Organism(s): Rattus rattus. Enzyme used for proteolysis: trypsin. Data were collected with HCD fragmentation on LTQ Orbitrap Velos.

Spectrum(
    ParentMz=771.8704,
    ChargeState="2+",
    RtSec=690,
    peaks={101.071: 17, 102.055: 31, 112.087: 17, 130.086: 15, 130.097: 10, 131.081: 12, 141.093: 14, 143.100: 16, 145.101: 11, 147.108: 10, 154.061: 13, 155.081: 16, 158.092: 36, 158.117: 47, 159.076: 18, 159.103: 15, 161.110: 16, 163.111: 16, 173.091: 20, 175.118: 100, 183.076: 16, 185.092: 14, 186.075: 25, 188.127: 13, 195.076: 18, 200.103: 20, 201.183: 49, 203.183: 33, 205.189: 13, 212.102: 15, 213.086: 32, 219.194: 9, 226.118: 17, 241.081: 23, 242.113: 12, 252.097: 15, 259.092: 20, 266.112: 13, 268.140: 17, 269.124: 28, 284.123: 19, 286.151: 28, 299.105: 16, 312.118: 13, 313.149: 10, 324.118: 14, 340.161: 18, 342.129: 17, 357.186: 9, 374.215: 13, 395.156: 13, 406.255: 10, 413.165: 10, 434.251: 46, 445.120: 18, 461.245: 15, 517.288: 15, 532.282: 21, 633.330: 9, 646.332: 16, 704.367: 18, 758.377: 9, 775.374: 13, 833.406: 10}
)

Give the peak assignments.
101.071 [imm. Q]; 102.055 [imm. E]; 112.087 [imm. R-NH3]; 158.092 [y1-NH3]; 175.118 [y1]; 286.151 [y2-NH3]; 357.186 [y3-NH3]; 374.215 [y3]; 406.255 [a1]; 434.251 [b1]; 461.245 [y4]; 517.288 [b2-CH4SO]; 532.282 [y5]; 633.330 [y6]; 646.332 [b3-CH4SO]; 704.367 [y7]; 775.374 [b4-CH4SO]; 833.406 [y8]

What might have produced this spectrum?
(+304.21)-EM(+15.99)EEATASAQR
Confidence in the match: 0.99
Other contenders: none

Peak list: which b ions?
b1.

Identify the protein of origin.
Vacuolar protein sorting-associated protein 18 homolog (Vps18, F7F0E9, Rattus norvegicus), residues 822 to 832.

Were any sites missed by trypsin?
There are none.

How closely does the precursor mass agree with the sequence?
Using the theoretical m/z of 771.8722, one obtains an error of -2.3 ppm.